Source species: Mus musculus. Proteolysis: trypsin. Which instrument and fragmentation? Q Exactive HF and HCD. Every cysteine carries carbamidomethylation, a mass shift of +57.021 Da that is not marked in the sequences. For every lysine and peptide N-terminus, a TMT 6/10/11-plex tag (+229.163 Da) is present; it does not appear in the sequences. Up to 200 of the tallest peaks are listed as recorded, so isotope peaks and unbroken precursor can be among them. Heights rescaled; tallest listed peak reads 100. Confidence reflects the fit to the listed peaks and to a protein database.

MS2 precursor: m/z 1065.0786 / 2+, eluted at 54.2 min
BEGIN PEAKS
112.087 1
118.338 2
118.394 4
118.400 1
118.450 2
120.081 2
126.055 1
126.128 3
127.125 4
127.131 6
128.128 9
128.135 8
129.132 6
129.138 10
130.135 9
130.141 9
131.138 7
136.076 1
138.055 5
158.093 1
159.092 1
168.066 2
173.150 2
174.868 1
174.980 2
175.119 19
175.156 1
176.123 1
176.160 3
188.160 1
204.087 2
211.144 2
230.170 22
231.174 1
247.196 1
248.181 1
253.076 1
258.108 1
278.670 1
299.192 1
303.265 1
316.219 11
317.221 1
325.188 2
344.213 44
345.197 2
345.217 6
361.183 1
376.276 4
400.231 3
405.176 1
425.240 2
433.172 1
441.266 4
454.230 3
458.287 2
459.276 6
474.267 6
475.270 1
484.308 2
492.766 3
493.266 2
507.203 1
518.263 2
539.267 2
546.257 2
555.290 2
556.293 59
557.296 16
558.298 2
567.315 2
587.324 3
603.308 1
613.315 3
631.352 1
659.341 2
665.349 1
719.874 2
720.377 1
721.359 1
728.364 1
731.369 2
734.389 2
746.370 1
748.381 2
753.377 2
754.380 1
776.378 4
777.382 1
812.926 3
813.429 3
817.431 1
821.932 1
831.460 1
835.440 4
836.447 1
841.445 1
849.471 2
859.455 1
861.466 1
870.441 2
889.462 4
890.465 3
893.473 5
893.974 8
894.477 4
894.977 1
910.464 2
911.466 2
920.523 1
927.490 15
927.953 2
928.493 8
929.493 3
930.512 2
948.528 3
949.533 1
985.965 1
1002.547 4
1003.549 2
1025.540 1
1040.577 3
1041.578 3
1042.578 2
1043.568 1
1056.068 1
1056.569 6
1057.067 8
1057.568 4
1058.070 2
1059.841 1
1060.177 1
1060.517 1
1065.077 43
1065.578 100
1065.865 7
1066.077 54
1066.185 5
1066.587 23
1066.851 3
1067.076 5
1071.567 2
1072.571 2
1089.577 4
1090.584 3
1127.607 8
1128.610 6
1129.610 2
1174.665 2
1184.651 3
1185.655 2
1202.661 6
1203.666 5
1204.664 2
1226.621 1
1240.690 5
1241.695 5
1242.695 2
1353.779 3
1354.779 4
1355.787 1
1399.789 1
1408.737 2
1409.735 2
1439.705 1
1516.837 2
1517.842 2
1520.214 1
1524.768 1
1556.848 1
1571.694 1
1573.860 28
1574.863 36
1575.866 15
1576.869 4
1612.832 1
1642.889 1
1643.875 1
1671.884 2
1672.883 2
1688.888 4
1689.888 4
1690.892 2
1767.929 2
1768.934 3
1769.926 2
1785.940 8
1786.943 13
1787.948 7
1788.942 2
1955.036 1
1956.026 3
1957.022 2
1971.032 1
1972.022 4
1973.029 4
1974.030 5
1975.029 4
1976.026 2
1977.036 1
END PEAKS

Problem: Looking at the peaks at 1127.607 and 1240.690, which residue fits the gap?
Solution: The gap amounts to 113.083; the matching residue is leucine or isoleucine (L/I) at residue mass 113.084.

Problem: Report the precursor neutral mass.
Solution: From (m/z − 1.00728) × 2 we get 2128.143 Da.

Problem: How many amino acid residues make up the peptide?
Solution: Residues: 17.

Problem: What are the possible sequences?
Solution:
1. NPN(deam)GYLLSLPVQELADR | 99%

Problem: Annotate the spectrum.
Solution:
R-NH3 immonium: 112.087
reporter: 126.128
reporter: 127.125
reporter: 127.131
reporter: 128.128
reporter: 128.135
reporter: 129.132
reporter: 129.138
reporter: 130.135
reporter: 130.141
reporter: 131.138
Y immonium: 136.076
y1-NH3+: 158.093
y1+: 175.119
y1+ M+1: 176.123
LP internal: 211.144
cleaved tag: 230.170
cleaved tag M+1: 231.174
QE internal: 258.108
a1+: 316.219
a1+ M+1: 317.221
PVQ internal: 325.188
b1+: 344.213
b1+ M+1: 345.217
y3+: 361.183
PN(deam)GY internal: 433.172
b2+: 441.266
PVQE internal: 454.230
y4+: 474.267
y4+ M+1: 475.270
b3-NH3+: 539.267
PN(deam)GYL internal: 546.257
b3+: 556.293
b3+ M+1: 557.296
b3+ M+2: 558.298
PVQEL internal: 567.315
y5+: 603.308
b4+: 613.315
PN(deam)GYLL internal: 659.341
y6+: 731.369
a5+: 748.381
b5+: 776.378
b5+ M+1: 777.382
a6+: 861.466
b6+: 889.462
b6+ M+1: 890.465
y16++: 893.473
y16++ M+1: 893.974
y16++ M+2: 894.477
y16++ M+3: 894.977
y8-NH3+: 910.464
y8-NH3+ M+1: 911.466
y8+: 927.490
y8+ M+1: 928.493
y8+ M+2: 929.493
b7+: 1002.547
b7+ M+1: 1003.549
y9+: 1040.577
y9+ M+1: 1041.578
y9+ M+2: 1042.578
prec-H2O++: 1056.068
prec-NH3++: 1056.569
prec-NH3++ M+1: 1057.067
prec-NH3++ M+2: 1057.568
prec-NH3++ M+3: 1058.070
prec++: 1065.077
prec++ M+1: 1065.578
prec++ M+2: 1066.077
prec++ M+3: 1066.587
b8-H2O+: 1071.567
b8-H2O+ M+1: 1072.571
b8+: 1089.577
b8+ M+1: 1090.584
y10+: 1127.607
y10+ M+1: 1128.610
y10+ M+2: 1129.610
a9+: 1174.665
b9-H2O+: 1184.651
b9-H2O+ M+1: 1185.655
b9+: 1202.661
b9+ M+1: 1203.666
b9+ M+2: 1204.664
y11+: 1240.690
y11+ M+1: 1241.695
y11+ M+2: 1242.695
y12+: 1353.779
y12+ M+1: 1354.779
y12+ M+2: 1355.787
y13+: 1516.837
y13+ M+1: 1517.842
y14+: 1573.860
y14+ M+1: 1574.863
y14+ M+2: 1575.866
y14+ M+3: 1576.869
y15+: 1688.888
y15+ M+1: 1689.888
y15+ M+2: 1690.892
y16-H2O+: 1767.929
y16-H2O+ M+1: 1768.934
y16-H2O+ M+2: 1769.926
y16+: 1785.940
y16+ M+1: 1786.943
y16+ M+2: 1787.948
y16+ M+3: 1788.942
b16+: 1955.036
b16+ M+1: 1956.026
b16+ M+2: 1957.022

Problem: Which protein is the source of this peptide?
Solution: Apolipoprotein B-100 (Apob, E9Q414), residues 3703 to 3719.